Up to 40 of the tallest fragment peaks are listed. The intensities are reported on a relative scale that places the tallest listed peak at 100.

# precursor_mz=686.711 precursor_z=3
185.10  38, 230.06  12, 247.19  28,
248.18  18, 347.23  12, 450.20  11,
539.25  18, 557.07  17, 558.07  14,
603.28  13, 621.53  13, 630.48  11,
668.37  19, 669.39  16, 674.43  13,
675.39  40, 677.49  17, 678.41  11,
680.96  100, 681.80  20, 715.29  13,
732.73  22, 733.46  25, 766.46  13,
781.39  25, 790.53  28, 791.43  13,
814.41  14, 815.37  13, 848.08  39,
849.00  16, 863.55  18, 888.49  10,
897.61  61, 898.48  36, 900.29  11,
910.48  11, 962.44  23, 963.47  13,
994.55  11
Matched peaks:
- 680.96: precursor-H2O+++
- 897.61: y15++
- 675.39: y11++
- 848.08: y14++
- 185.10: y1
- 790.53: y13++
- 247.19: b2-H2O
- 781.39: y7
- 732.73: y12++
- 668.37: y6
- 539.25: y5
- 347.23: b3-NH3
- 450.20: y4-H2O
- 630.48: b10-H2O++
- 910.48: y8
Rank 1: QK(+8)VDDDR(+10)K(+8)HEIEAAIVR(+10)
Chance of being right: 99%
Close rivals: none found
Backbone bonds with an ion: 10 of 16
Organism: Homo sapiens
Measured neutral mass: 2057.111 Da

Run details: The sample derives from Homo sapiens. Note that the instrument was Orbitrap Fusion. The fragment scans are low resolution (about ±0.5 m/z).